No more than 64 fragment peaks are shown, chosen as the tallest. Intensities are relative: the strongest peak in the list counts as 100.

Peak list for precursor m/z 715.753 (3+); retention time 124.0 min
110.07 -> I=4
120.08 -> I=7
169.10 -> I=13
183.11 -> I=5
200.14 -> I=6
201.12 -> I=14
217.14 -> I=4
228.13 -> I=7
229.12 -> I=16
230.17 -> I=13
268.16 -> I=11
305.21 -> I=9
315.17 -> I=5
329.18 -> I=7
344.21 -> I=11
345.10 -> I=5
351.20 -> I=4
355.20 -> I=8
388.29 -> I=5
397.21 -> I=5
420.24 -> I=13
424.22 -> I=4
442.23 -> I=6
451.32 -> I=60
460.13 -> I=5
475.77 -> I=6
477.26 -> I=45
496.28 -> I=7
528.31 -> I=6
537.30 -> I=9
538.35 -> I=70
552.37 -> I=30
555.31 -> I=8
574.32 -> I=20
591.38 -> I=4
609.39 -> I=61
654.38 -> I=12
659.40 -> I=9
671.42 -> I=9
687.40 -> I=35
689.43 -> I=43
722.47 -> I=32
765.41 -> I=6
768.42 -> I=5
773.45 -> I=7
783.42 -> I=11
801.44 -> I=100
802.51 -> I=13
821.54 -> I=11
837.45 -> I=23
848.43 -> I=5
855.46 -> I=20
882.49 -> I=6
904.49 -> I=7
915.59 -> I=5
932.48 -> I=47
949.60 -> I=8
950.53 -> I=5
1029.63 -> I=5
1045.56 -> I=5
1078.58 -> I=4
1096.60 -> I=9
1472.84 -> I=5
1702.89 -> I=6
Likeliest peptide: VEPAVSSIVNSIQVLASK(+304.21)
P(correct): 0.99
Calculated monoisotopic mass: 2144.2377 Da; Bonds covered: 11 of 17; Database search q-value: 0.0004; Protein match: Ribosome-binding protein 1 (Rrbp1, Q99PL5); Taxon: Mus musculus; Neutral mass: 2144.237 Da
Peak identities:
201.12	a2
229.12	b2
268.16	internal-PAV
305.21	tag ion
315.17	internal-NSI
329.18	internal-SIQ
355.20	internal-PAVS
397.21	b4
442.23	internal-PAVSS
451.32	y1
496.28	b5
538.35	y2
555.31	internal-PAVSSI
591.38	y3-H2O
609.39	y3
722.47	y4
765.41	b8-H2O
783.42	b8
821.54	y5
882.49	b9
949.60	y6

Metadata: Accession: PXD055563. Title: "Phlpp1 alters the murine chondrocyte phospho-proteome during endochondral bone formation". Sample origin: Mus musculus. Sample details: material: chondrocytes; extract: total protein (unenriched); fraction: 05. Proteins were subjected to digestion with trypsin. For these measurements the instrument was Orbitrap Fusion Lumos.